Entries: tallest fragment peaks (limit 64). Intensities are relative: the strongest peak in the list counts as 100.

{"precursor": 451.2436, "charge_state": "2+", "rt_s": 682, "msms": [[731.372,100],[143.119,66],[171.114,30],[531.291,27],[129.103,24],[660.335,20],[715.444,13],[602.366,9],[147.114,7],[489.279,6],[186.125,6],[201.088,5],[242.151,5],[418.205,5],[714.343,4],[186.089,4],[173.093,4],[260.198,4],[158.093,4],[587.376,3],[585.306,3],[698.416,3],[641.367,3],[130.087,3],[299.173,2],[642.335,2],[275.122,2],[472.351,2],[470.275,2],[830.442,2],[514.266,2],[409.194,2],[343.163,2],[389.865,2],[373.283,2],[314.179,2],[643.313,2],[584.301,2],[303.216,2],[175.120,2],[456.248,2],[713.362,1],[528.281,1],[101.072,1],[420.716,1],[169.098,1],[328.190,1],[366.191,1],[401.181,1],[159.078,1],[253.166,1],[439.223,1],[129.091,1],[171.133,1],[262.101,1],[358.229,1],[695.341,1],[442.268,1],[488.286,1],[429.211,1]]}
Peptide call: AVAELRDQ
Match probability: 99%
Modified residues: none | Elemental formula: C37H64N12O14 | Calculated monoisotopic mass: 900.4665 Da | Explained intensity: 68% | From protein: ATP synthase subunit b (atpF, A0A1M6HP03) | Stretches of unproven order: R6-Q8
Fragment annotation:
Imm-Q	101.072
a2	143.119
b2	171.114
AE-CO internal	173.093
AE internal	201.088
b3	242.151
y6^2	366.191
y3-NH3	401.181
y3	418.205
AELR internal	470.275
y4-NH3	514.266
y4	531.291
y5-NH3	643.313
y5	660.335
y6-H2O	713.362
y6-NH3	714.343
y6	731.372
y7	830.442

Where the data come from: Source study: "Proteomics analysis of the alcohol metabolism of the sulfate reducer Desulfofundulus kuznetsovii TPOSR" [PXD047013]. The biological material was derived from Desulfofundulus sp. TPOSR. Proteolysis was carried out with trypsin. Which instrument and fragmentation? Orbitrap Exploris 480 and HCD.